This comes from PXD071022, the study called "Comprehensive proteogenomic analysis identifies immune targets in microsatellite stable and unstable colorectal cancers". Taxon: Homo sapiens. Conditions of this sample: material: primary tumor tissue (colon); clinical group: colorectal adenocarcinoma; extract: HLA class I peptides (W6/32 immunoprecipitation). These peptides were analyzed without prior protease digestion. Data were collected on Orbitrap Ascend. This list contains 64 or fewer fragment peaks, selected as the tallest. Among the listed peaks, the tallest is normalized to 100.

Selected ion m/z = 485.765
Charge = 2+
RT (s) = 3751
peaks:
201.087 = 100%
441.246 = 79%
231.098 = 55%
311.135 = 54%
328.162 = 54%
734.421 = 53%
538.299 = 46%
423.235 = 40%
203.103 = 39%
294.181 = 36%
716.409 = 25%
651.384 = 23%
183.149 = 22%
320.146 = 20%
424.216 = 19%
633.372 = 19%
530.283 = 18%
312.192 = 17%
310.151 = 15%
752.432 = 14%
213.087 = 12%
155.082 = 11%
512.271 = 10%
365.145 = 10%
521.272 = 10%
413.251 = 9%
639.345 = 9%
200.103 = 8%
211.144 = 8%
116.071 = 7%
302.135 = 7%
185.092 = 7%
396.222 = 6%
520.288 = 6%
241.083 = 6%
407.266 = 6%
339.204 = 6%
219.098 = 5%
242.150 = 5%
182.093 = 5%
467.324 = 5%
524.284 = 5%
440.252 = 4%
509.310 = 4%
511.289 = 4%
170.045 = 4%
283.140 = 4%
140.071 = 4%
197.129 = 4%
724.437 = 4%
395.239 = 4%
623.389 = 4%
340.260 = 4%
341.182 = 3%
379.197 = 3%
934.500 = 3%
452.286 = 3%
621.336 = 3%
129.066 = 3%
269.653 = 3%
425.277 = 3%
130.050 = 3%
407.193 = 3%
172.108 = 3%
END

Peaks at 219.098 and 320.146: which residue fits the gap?
It works out to 101.048, which fits threonine (T) (residue mass 101.048).

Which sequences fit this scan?
* QAQLPITEA | 99%

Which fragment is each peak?
a2+ at 172.108, b2-H2O+ at 182.093, LP-CO internal at 183.149, b2+ at 200.103, y2-H2O+ at 201.087, TE-CO internal at 203.103, LP internal at 211.144, TE-H2O internal at 213.087, y2+ at 219.098, TE internal at 231.098, QL internal at 242.150, PIT-H2O internal at 294.181, y3-H2O+ at 302.135, b3-H2O+ at 310.151, b3-NH3+ at 311.135, PIT internal at 312.192, y3+ at 320.146, b3+ at 328.162, QLP internal at 339.204, a4+ at 413.251, b4-H2O+ at 423.235, b4-NH3+ at 424.216, LPIT internal at 425.277, b4+ at 441.246, QLPI internal at 452.286, y5-H2O+ at 512.271, b5-H2O+ at 520.288, b5-NH3+ at 521.272, y5+ at 530.283, b5+ at 538.299, a6+ at 623.389, b6-H2O+ at 633.372, b6+ at 651.384, a7+ at 724.437, b7-H2O+ at 734.421, b7+ at 752.432

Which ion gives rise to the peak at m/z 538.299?
m/z 538.299 is identified as b5+, representing the first 5 residues (QAQLP), charge 1+.

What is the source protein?
T-cell surface glycoprotein CD3 zeta chain (CD247, P20963), residues 13 to 21.

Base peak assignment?
Identity of m/z 201.087: y2-H2O+ - the last 2 residues (EA), charge 1+ after loss of water.

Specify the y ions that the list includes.
y2, y3 and y5.